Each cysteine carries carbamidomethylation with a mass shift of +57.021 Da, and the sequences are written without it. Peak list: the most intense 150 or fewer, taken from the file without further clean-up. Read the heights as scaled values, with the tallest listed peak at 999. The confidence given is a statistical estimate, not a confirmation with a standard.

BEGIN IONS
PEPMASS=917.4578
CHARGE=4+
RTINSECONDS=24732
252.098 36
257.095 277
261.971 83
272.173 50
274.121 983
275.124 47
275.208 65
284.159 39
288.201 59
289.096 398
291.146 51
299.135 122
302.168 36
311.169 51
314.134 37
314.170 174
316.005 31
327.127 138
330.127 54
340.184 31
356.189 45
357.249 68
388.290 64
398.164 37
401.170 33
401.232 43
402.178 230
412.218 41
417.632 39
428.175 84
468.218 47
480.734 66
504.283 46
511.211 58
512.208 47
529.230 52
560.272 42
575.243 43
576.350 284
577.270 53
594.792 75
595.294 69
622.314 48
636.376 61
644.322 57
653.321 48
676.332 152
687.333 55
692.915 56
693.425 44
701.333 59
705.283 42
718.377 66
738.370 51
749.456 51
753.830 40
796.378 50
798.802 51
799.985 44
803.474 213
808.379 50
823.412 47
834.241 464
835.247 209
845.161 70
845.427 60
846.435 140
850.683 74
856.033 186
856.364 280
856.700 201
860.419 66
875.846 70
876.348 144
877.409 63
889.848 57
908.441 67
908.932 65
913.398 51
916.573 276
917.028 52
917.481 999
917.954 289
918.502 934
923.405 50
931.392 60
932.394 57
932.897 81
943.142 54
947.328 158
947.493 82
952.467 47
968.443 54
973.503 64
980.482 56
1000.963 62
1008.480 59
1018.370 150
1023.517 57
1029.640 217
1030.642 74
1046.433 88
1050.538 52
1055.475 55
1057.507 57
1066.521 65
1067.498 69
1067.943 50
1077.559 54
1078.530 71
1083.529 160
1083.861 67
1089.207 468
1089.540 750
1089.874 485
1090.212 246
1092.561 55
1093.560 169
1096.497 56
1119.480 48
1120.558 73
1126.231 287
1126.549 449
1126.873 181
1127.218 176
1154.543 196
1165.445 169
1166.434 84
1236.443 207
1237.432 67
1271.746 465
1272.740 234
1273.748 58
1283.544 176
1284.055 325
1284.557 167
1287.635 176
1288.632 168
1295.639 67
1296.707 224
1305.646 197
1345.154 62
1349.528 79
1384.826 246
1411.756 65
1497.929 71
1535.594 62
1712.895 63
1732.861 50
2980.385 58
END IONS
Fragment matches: y2 275.208, y3 388.290, y5 576.350, y7 803.474, y9 1029.640, y11 1271.746, y11²⁺ 636.376, y12 1384.826, y12²⁺ 692.915, y13 1497.929, y13²⁺ 749.456, y14²⁺ 799.985, y23²⁺ 1295.639, y24²⁺ 1345.154, y29³⁺ 1089.207, b2 274.121, b3 402.178, y19-NH3²⁺ 1077.559, int PDN 327.127, int INQ 356.189, int PDNIH 577.270, b2 13C 275.124, y9 13C 1030.642, y29³⁺ 13C 1089.540, y29³⁺ 13C2 1089.874, y29³⁺ 13C3 1090.212, y11 13C 1272.740, y11 13C2 1273.748
Suggested sequence: LCQPDNIHVCDGSEEENATLINQLLNIGMIKK
Chance of being right: 90%
Mods: only the fixed ones | Chemical formula: C154H256N44O53S3 | Calculated mass: 3665.7852 Da | Cleavages seen: 13 of 31 | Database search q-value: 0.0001 | Source protein: phosphoenolpyruvate carboxykinase (GTP) (TRIADDRAFT_49773, B3RIR2) | Measured neutral mass: 3665.802 Da | Residues whose order the peaks leave open: L1-C2, P4-H8, C10-A18, N22-Q23, N26-I27, G28-M29

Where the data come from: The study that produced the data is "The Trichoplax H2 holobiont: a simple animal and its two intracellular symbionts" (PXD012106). Source species: Trichoplax sp. H2. Experimental condition: material: whole animals. Proteins were cut into peptides with trypsin. Note that the data were acquired on Q Exactive with HCD fragmentation.